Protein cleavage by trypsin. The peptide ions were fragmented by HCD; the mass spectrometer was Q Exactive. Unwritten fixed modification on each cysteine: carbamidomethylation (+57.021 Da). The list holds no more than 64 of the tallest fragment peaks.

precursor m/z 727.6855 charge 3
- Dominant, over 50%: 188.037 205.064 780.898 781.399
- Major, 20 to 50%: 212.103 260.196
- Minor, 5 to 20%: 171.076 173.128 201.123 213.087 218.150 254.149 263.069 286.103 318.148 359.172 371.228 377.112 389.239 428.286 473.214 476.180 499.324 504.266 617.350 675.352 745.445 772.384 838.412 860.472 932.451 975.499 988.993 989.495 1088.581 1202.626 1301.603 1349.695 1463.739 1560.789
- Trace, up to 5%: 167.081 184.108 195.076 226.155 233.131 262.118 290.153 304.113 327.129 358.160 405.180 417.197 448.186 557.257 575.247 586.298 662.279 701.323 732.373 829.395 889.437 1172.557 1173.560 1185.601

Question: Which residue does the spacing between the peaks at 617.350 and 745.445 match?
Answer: Between the peaks lies a gap of 128.095, matching lysine (K), for which the residue mass is 128.095.

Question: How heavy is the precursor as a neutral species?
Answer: 2180.035 Da, where the mass equals 3 times (m/z − 1.00728).

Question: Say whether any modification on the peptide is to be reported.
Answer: Yes. Modification entry: oxidation on M2.

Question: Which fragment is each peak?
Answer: 260.196 = y2 +IK, 389.239 = y3 +E, 504.266 = y4 +D, 617.350 = y5 +I, 745.445 = y6 +K, 860.472 = y7 +D, 975.499 = y8 +D, 1088.581 = y9 +L, 1202.626 = y10 +N, 1349.695 = y11 +F, 675.352 = y11²⁺, 1463.739 = y12 +N, 732.373 = y12²⁺, 1560.789 = y13 +P, 780.898 = y13²⁺, 838.412 = y14²⁺ +D, 932.451 = y16²⁺ +ST, 988.993 = y17²⁺ +I, 205.064 = b2 +GM[Oxidation], 318.148 = b3 +I, 405.180 = b4 +S, 371.228 = y3-H2O, 1185.601 = y10-NH3, 772.384 = y13-NH3²⁺, 254.149 = b3-CH4SO, 557.257 = b6-CH4SO, 290.153 = a3, 173.128 = int(IS-CO), 184.108 = int(PN-CO), 201.123 = int(IS), 212.103 = int(PN), 213.087 = int(DP), 262.118 = int(NF), 286.103 = int(STD-H2O), 304.113 = int(STD), 327.129 = int(DPN), 358.160 = int(IDE), 359.172 = int(PNF), 417.197 = int(ISTD), 473.214 = int(PNFN), 586.298 = int(PNFNL), 701.323 = int(PNFNLD), 781.399 = y13²⁺ iso1, 989.495 = y17²⁺ iso1

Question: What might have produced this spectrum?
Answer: GM[Oxidation]ISTDPNFNLDDKIDEIK 99%

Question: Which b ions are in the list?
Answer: b2, b3 and b4.